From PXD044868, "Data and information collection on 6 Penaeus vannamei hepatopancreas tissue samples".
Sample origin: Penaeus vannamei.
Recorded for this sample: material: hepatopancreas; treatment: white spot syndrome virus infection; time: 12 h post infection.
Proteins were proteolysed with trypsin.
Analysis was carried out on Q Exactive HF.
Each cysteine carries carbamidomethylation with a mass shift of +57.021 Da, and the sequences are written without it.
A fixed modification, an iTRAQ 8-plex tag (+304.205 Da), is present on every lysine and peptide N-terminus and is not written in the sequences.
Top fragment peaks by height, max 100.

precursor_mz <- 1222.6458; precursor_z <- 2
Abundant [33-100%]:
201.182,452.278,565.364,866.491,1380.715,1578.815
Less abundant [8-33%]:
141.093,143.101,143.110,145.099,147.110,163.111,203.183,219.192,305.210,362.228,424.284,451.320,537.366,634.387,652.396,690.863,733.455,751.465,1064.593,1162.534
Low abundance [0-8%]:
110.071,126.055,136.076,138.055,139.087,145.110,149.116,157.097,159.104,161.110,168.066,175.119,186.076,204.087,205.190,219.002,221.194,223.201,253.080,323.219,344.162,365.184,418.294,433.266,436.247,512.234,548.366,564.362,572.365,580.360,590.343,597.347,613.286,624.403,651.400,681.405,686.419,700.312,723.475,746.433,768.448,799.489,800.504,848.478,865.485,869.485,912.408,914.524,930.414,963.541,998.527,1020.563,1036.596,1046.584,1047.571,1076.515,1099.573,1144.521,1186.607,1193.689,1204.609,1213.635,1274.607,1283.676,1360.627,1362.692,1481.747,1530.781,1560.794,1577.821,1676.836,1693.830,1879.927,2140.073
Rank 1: FLSVDPTPPSTETSTEK
Confidence: high, 99%
Modifications: only the fixed ones
Formula: C94[13C]14H174N24[15N]2O37
Precursor mass error: -7.1 ppm
Explained intensity: 58%
Bonds covered: 16 of 16
Source protein: Deoxyhypusine hydroxylase (C7M84_001682, A0A3R7PQN5)
Protein positions: 148-164
Taxon: Penaeus vannamei
Ion assignments: tag ion = 305.210 | a1 = 424.284 | y1 = 451.320 | b1 = 452.278 | PPSTE internal = 512.234 | a2 = 537.366 | b2 = 565.364 | y2 = 580.360 | a3 = 624.403 | b3-H2O = 634.387 | b3 = 652.396 | y3 = 681.405 | y10^2+ = 690.863 | b4-H2O = 733.455 | b4 = 751.465 | y4 = 768.448 | b5-H2O = 848.478 | b5 = 866.491 | y5 = 869.485 | b6 = 963.541 | y6 = 998.527 | a7 = 1036.596 | b7-H2O = 1046.584 | b7 = 1064.593 | y7 = 1099.573 | y8 = 1186.607 | p-H2O^2+ = 1213.635 | y9 = 1283.676 | y10-H2O = 1362.692 | y10 = 1380.715 | y11 = 1481.747 | y12-H2O = 1560.794 | y12 = 1578.815 | y13 = 1693.830 | y15 = 1879.927